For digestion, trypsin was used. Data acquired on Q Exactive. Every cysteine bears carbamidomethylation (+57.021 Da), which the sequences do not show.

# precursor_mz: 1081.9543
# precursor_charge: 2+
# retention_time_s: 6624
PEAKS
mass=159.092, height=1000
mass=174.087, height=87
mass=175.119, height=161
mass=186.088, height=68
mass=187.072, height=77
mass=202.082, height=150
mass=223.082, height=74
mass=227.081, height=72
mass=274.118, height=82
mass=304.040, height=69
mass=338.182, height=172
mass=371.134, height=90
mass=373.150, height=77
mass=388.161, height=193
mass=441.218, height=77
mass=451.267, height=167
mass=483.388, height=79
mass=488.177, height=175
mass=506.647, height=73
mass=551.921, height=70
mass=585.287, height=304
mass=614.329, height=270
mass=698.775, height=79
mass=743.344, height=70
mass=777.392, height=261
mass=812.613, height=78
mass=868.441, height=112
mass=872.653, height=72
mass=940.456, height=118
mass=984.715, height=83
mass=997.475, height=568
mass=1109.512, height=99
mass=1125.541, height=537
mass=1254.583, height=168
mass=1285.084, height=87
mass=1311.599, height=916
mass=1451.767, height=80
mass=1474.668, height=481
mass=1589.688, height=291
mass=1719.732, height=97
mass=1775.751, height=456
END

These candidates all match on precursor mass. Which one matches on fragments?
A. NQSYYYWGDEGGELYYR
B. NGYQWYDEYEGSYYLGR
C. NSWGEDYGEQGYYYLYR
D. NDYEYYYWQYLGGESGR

C.

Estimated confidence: 99%
Labelled peaks:
m/z 175.119: y1
m/z 338.182: y2
m/z 451.267: y3
m/z 614.329: y4
m/z 777.392: y5
m/z 940.456: y6
m/z 997.475: y7
m/z 1125.541: y8
m/z 1254.583: y9
m/z 1311.599: y10
m/z 1474.668: y11
m/z 1589.688: y12
m/z 1775.751: y14
m/z 202.082: b2
m/z 388.161: b3
m/z 371.134: b3-NH3
m/z 174.087: a2
m/z 186.088: internal-QG
m/z 187.072: internal-GE
m/z 274.118: internal-SW
m/z 373.150: internal-WGE
m/z 488.177: internal-WGED
m/z 159.092: immonium W